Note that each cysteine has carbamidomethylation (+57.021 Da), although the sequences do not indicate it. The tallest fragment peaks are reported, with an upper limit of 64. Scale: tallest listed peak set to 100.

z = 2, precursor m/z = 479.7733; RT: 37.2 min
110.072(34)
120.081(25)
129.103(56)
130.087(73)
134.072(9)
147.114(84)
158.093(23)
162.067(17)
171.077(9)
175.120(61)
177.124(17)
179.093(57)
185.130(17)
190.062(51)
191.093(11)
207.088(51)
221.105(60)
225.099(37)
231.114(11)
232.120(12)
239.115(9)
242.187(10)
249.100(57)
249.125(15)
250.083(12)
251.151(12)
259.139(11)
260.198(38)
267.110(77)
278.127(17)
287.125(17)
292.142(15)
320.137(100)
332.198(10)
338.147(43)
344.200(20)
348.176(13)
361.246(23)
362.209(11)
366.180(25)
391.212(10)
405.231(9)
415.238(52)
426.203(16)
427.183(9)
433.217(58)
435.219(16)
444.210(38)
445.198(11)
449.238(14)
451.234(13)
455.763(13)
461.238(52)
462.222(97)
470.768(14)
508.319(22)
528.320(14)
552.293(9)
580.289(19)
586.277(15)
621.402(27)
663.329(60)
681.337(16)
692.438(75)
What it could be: {"[+42.0106]-SHAIFTIK": 0.99}
Mods: acetylation on the N-terminus; Molecular formula: C45H71N11O12; Calculated monoisotopic mass: 957.5284 Da; Intensity explained: 50%; Bonds covered: 6 of 7; Source protein: Kinesin-like protein KIF16B (KIF16B, Q96L93); Organism: Homo sapiens; Observed mass: 957.532 Da
Interpreted peaks:
110.072(34) = imm H
120.081(25) = imm F
129.103(56) = y1-H2O
130.087(73) = y1-NH3
134.072(9) = n/a
147.114(84) = y1
158.093(23) = n/a
162.067(17) = n/a
171.077(9) = n/a
175.120(61) = n/a
177.124(17) = n/a
179.093(57) = n/a
185.130(17) = int(AI)
190.062(51) = n/a
191.093(11) = n/a
207.088(51) = n/a
221.105(60) = n/a
225.099(37) = n/a
231.114(11) = int(FT-H2O)
232.120(12) = n/a
239.115(9) = a2
242.187(10) = y2-H2O
249.100(57) = b2-H2O
249.125(15) = int(FT)
250.083(12) = n/a
251.151(12) = n/a
259.139(11) = n/a
260.198(38) = y2
267.110(77) = b2
278.127(17) = n/a
287.125(17) = n/a
292.142(15) = n/a
320.137(100) = b3-H2O
332.198(10) = int(AIF)
338.147(43) = b3
344.200(20) = int(IFT-H2O)
348.176(13) = n/a
361.246(23) = y3
362.209(11) = int(IFT)
366.180(25) = n/a
391.212(10) = n/a
405.231(9) = n/a
415.238(52) = n/a
426.203(16) = n/a
427.183(9) = n/a
433.217(58) = b4-H2O
435.219(16) = n/a
444.210(38) = n/a
445.198(11) = n/a
449.238(14) = n/a
451.234(13) = b4
455.763(13) = n/a
461.238(52) = n/a
462.222(97) = n/a
470.768(14) = precursor-H2O^2+
508.319(22) = y4
528.320(14) = n/a
552.293(9) = n/a
580.289(19) = b5-H2O
586.277(15) = n/a
621.402(27) = y5
663.329(60) = n/a
681.337(16) = b6-H2O
692.438(75) = y6

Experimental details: Derived from Homo sapiens. Digestion was done with trypsin. Fragmentation | HCD.